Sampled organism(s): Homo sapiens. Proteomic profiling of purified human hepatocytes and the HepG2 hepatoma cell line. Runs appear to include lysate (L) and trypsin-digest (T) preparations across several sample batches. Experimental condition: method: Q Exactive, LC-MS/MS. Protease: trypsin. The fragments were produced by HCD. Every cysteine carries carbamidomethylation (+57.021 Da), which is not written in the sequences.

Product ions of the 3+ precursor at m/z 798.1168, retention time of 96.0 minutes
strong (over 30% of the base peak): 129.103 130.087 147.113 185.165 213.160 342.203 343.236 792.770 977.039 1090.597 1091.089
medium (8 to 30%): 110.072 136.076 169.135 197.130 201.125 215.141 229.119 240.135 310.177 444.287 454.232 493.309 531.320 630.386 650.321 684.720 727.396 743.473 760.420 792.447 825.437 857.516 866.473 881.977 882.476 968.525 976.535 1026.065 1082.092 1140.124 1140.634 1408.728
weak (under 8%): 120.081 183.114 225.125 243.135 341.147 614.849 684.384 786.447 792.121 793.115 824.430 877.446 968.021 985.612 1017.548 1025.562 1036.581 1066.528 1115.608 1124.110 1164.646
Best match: IVEVGPRDGLQNEKNIVSTPVK, very strong
Elemental formula: C104H178N30O34
Calculated monoisotopic mass: 2391.3122 Da
Mass error: +6.8 ppm
Explained intensity: 83%
From protein: Hydroxymethylglutaryl-CoA lyase, mitochondrial (HMGCL, P35914)
Position in protein: 35-56
Observed mass: 2391.329 Da
Assigned peaks:
y1	147.113
y3	343.236
y4	444.287
y5	531.320
y6	630.386
y7	743.473
y8	857.516
y9	985.612
y9^2	493.309
y11^2	614.849
y18^2	976.535
y19^2	1026.065
y19^3	684.384
y20^2	1090.597
y20^3	727.396
y21^2	1140.124
y21^3	760.420
b2	213.160
b3	342.203
b8	866.473
b10	1036.581
b11	1164.646
b15^2	825.437
b16^2	881.977
b19^2	1025.562
y1-H2O	129.103
y1-NH3	130.087
y18-NH3^2	968.021
y19-NH3^2	1017.548
y20-NH3^2	1082.092
a2	185.165
precursor-H2O^3	792.121
precursor-NH3^3	792.447
PV-CO internal	169.135
PV internal	197.130
VE-CO internal	201.125
VE internal	229.119
y19^3 iso1	684.720
b16^2 iso1	882.476
y18-NH3^2 iso1	968.525
y18^2 iso1	977.039
y20^2 iso1	1091.089
y21^2 iso1	1140.634